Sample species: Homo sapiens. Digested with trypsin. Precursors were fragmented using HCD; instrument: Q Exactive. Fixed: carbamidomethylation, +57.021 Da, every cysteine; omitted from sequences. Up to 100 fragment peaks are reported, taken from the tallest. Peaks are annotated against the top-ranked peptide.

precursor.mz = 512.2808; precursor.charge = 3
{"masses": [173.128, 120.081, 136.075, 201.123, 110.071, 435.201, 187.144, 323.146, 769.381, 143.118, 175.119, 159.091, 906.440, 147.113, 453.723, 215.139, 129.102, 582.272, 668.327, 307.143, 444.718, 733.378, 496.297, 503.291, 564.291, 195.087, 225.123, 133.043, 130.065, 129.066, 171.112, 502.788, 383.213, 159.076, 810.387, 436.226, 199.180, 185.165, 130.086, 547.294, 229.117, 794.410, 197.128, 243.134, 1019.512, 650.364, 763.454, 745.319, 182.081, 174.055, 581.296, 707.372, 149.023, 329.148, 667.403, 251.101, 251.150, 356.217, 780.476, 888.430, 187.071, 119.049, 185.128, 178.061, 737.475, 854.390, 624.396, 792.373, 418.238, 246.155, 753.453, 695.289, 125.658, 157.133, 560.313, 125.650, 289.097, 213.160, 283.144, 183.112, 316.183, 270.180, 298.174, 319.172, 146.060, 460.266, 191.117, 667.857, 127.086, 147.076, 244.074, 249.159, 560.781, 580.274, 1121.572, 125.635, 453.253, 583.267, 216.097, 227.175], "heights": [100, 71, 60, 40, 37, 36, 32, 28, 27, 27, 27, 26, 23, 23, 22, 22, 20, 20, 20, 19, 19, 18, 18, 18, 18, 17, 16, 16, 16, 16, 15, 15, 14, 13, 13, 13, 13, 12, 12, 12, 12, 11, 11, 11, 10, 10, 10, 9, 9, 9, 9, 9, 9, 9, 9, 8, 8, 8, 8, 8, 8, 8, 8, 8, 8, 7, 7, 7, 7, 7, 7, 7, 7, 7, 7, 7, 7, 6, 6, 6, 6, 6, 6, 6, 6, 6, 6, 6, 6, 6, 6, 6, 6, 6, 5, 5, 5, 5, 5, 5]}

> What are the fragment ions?
175.119 (y1 +R); 319.172 (y3 +GS); 418.238 (y4 +V); 581.296 (y5 +Y); 668.327 (y6 +S); 769.381 (y7 +T); 906.440 (y8 +H); 453.723 (y8(2+)); 1019.512 (y9 +I); 560.781 (y10(2+) +T); 667.857 (y12(2+) +TL); 201.123 (b2 +SL); 888.430 (y8-H2O); 444.718 (y8-H2O(2+)); 183.112 (b2-H2O); 173.128 (a2); 298.174 (internal-TLT-H2O); 316.183 (internal-TLT); 110.071 (imm H); 136.075 (imm Y)

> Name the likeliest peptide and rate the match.
SLTLTIHTSYVGSR
ID confidence: 0.99

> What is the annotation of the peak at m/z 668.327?
m/z 668.327 is due to y6, that is, the last 6 residues (SYVGSR), charge 1+.

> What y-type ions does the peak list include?
y1, y3, y4, y5, y6, y7, y8, y9, y10 and y12.

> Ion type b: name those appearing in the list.
b2.